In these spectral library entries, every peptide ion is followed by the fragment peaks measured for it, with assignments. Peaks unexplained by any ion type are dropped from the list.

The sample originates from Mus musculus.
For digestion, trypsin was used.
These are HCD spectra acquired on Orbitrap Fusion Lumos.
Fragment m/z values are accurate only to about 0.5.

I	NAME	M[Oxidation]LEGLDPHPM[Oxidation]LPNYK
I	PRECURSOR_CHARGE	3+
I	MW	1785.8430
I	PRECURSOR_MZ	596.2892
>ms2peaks
556.76 | 100.0 y9^2
878.33 | 55.9 y7
233.13 | 36.1 a2
763.77 | 35.4 y13^2
699.30 | 29.5 y12^2
879.40 | 23.4 y7 isotope
261.12 | 21.4 b2
390.08 | 18.7 b3
675.26 | 18.2 b6
147.09 | 15.9 y1
508.24 | 12.9 y8^2
504.18 | 10.1 y4-17 or b9^2
243.11 | 10.0 b2-18
136.13 | 9.7 immonium Y
820.33 | 9.1 y14^2
Posterior probability: 0.99